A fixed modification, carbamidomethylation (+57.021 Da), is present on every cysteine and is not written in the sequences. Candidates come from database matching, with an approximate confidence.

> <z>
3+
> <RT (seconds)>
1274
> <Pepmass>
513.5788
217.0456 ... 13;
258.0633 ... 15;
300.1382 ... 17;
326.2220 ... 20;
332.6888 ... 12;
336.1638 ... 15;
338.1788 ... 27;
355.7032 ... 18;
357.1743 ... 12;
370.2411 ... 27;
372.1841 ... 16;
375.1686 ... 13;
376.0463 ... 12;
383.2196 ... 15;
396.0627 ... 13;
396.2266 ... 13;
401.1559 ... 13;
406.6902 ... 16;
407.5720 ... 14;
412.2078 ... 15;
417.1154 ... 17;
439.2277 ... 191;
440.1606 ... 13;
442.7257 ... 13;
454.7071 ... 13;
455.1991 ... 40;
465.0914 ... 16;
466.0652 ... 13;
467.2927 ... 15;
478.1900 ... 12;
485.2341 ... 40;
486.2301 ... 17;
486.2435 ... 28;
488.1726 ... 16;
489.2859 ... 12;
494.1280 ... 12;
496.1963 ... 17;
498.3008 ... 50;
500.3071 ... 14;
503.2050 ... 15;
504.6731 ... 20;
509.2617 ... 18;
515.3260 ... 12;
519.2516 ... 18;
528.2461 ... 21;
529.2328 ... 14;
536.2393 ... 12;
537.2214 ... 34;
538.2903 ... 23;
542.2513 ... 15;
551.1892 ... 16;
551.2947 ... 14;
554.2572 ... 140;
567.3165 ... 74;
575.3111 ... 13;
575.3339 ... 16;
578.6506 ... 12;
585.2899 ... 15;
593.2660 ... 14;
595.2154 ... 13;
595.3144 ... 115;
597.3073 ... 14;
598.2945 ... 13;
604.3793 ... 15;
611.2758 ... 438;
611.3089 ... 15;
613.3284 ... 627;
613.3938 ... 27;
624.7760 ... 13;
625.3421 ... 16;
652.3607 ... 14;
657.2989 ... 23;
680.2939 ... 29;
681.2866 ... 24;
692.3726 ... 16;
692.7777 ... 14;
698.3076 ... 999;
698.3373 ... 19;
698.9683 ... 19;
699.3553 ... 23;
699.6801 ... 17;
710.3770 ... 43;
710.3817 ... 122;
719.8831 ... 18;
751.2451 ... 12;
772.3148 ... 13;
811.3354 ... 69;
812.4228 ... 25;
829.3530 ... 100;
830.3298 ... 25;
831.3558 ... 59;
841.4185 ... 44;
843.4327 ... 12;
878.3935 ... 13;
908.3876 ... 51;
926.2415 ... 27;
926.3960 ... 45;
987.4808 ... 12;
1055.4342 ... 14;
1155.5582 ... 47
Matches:
- KQLAGDPMSGDTYR (prob. 99%)
Modified residues: none
Molecular formula: C64H103N19O23S
Calculated monoisotopic mass: 1537.7195 Da
Precursor mass error: -3.2 ppm
Bonds covered: 9 of 13
Protein match: 30S ribosomal protein S1 (CCNA_03702, A0A0H3CCW5)
Taxon: Caulobacter vibrioides
Precursor neutral mass: 1537.715 Da
Termini: one end was not made by the enzyme
Marked peaks: 338.18 (y2+), 357.17 (internal LAGD), 370.24 (b3+), 412.21 (b8-H2O++), 439.23 (y3+), 498.30 (b5+), 536.24 (y4-H2O+), 537.22 (y4-NH3+), 554.26 (y4+), 593.27 (y5-H2O+), 595.31 (b6-H2O+), 611.28 (y5+), 613.33 (b6+), 680.29 (y6-H2O+), 681.29 (y6-NH3+), 692.37 (b7-H2O+), 698.31 (y6+), 710.38 (b7+), 811.34 (y7-H2O+), 829.35 (y7+), 841.42 (b8+), 908.39 (y8-H2O+), 926.40 (y8+)

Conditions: The sample comes from Caulobacter vibrioides NA1000. The sample: strain: NA1000; medium: PYE. Digested with trypsin. Run on timsTOF Pro.